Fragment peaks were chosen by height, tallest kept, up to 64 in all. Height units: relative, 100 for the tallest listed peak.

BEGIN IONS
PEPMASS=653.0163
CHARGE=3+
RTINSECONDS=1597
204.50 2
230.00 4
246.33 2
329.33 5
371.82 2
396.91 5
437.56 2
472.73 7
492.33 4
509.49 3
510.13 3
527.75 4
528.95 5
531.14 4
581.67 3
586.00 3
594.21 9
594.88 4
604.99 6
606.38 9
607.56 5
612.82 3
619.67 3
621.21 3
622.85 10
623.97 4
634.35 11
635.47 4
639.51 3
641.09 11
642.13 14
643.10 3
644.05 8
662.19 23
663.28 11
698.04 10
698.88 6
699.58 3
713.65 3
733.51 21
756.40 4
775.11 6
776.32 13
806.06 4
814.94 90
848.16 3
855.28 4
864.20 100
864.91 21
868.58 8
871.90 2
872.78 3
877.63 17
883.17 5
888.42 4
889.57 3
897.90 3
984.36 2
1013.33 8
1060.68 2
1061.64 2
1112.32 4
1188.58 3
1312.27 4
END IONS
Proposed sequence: TKVYYDQDVTVKALEGK
Posterior probability: 99%
Modifications: none
Chemical formula: C88H141N21O29
Calculated monoisotopic mass: 1956.0204 Da
Error: +3.4 ppm
Matched intensity: 47%
Backbone bonds with an ion: 7 of 16
Protein: Ketol-acid reductoisomerase (NADP(+)) (ilvC, A0A2T5IKW6)
Location: 2-18
Measured neutral mass: 1956.027 Da
Order not fixed by the main ion series: T1-K2, Y5-D6, Q7-D8, V9-A13, L14-E15, G16-K17
What each peak is:
| m/z | ion |
|---|---|
| 329.33 | b(3) |
| 472.73 | y(9)^2 |
| 492.33 | b(4) |
| 594.21 | y(11)^2 |
| 733.51 | y(13)^2 |
| 756.40 | b(13)^2 |
| 814.94 | y(14)^2 |
| 864.20 | y(15)^2 |
| 877.63 | b(15)^2 |
| 1013.33 | b(8) |

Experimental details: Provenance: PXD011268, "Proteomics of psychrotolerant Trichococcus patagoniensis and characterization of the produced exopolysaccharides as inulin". The sample under study is from Trichococcus patagoniensis. The study examines cold adaptation in the psychrotolerant bacterium Trichococcus patagoniensis, which grows best at 30 °C but can grow below 0 °C and produces exopolysaccharide in the cold. Proteomes of cells grown at 0 °C and 30 °C were compared in quadruplicate cultures. Each sample was split into 4 gel slices, and the exopolysaccharide was characterised. Sample conditions: strain: DSM 18806T; material: cells; treatment: growth at 0 °C; extract: French press lysate, in-gel tryptic digest; fraction: gel slice c. The proteins underwent trypsin digestion. Precursors were fragmented using CID; instrument: LTQ Orbitrap. Fragment tolerance: 0.5 m/z.